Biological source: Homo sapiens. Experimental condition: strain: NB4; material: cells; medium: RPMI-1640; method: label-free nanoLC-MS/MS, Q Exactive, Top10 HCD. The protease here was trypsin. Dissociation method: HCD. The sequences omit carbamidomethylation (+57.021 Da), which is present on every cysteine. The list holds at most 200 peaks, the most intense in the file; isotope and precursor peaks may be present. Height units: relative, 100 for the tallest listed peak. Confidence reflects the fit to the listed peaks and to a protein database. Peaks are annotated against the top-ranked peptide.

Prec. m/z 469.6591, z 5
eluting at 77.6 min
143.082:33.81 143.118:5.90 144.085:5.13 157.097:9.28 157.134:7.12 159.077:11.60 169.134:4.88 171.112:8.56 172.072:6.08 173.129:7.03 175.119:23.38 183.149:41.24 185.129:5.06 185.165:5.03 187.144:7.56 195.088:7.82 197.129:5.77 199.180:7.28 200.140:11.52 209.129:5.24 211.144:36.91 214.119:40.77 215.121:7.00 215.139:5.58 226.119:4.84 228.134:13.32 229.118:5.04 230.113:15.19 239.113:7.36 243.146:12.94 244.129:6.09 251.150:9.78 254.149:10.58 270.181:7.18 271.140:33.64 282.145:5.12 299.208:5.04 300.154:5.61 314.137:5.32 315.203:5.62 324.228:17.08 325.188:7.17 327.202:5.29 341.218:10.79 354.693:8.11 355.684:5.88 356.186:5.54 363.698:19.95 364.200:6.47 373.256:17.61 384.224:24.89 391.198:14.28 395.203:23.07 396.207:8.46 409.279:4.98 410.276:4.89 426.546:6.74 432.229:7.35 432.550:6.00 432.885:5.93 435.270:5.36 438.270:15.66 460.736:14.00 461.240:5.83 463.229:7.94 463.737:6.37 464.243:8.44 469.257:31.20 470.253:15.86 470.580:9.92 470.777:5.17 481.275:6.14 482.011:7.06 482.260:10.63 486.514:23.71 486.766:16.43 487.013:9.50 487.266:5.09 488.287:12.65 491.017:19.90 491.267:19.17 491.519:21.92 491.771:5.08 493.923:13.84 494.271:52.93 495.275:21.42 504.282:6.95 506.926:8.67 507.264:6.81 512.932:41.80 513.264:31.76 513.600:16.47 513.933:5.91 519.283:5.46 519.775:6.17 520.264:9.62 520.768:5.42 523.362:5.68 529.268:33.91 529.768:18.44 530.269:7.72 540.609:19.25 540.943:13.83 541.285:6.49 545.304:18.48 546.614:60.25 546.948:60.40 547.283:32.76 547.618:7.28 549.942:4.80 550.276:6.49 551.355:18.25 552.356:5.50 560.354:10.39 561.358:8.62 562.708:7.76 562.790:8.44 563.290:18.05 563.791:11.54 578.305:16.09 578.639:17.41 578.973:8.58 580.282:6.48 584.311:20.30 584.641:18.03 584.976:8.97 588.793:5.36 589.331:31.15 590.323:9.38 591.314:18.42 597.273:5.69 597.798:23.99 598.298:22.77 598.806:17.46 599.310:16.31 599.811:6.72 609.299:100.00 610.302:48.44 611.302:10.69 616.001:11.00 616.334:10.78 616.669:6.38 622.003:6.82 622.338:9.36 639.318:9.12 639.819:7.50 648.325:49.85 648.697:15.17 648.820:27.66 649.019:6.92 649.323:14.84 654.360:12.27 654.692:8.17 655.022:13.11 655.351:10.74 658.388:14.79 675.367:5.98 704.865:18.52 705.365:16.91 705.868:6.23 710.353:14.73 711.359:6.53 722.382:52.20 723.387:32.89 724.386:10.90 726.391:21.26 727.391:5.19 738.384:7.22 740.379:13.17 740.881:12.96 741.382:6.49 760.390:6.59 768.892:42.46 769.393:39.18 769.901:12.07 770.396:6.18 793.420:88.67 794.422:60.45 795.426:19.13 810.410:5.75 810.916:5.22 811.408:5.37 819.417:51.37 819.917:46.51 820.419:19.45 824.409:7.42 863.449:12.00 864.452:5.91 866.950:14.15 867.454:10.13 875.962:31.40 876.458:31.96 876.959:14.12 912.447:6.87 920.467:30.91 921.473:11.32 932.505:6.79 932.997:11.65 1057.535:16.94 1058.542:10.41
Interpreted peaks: 157.10 = int GV, 157.13 = int AI-CO, 159.08 = int TG, 172.07 = b2, 175.12 = y1, 183.15 = int LP-CO, 185.13 = int AI, 187.14 = int LT-CO, 195.09 = int HG, 197.13 = int LT-H2O, 211.14 = int LP, 215.14 = int LT, 230.11 = int TGA, 239.11 = int TH, 243.15 = a3, 270.18 = int GVL, 271.14 = b3, 324.23 = int LPL, 354.69 = y6-H2O++, 363.70 = y6++, 364.20 = y6++ M+1, 373.26 = y3, 384.22 = b4, 432.23 = y7++, 432.55 = y11+++, 432.89 = y11+++ M+1, 460.74 = y8++, 461.24 = y8++ M+1, 481.28 = b5, 488.29 = y4, 493.92 = y13+++, 512.93 = y14+++, 513.26 = y14+++ M+1, 513.60 = y14+++ M+2, 513.93 = y14+++ M+3, 520.26 = y9-H2O++, 520.77 = y9-H2O++ M+1, 529.27 = y9++, 529.77 = y9++ M+1, 530.27 = y9++ M+2, 546.61 = y15+++, 546.95 = y15+++ M+1, 547.28 = y15+++ M+2, 547.62 = y15+++ M+3, 584.31 = y16+++, 584.64 = y16+++ M+1, 584.98 = y16+++ M+2, 588.79 = y10-H2O++, 589.33 = y5, 597.80 = y10++, 598.30 = y10++ M+1, 598.81 = y10++ M+2, 599.31 = y10++ M+3, 622.00 = y17+++, 622.34 = y17+++ M+1, 639.32 = y11-H2O++, 639.82 = y11-H2O++ M+1, 648.33 = y11++, 648.82 = y11++ M+1, 649.32 = y11++ M+2, 654.36 = y18+++, 654.69 = y18+++ M+1, 655.02 = y18+++ M+2, 655.35 = y18+++ M+3, 704.87 = y12++, 705.37 = y12++ M+1, 705.87 = y12++ M+2, 726.39 = y6, 727.39 = y6 M+1, 740.38 = y13++, 740.88 = y13++ M+1, 741.38 = y13++ M+2, 768.89 = y14++, 769.39 = y14++ M+1, 769.90 = y14++ M+2, 810.41 = y15-H2O++, 810.92 = y15-H2O++ M+1, 819.42 = y15++, 819.92 = y15++ M+1, 820.42 = y15++ M+2, 863.45 = y7, 864.45 = y7 M+1, 866.95 = y16-H2O++, 867.45 = y16-H2O++ M+1, 875.96 = y16++, 876.46 = y16++ M+1, 876.96 = y16++ M+2, 920.47 = y8, 921.47 = y8 M+1, 932.51 = y17++, 1057.54 = y9, 1058.54 = y9 M+1
Call: [+43.0058]-AGVLPLLTGAITHHGHHTDVVR
P(correct): 0.99
Lower-ranked matches: nothing close
PTMs: carbamylation on the N-terminus
Formula: C103H166N34O29
Share of listed intensity explained: 52%
Bond coverage: 19 of 21
Observed mass: 2343.259 Da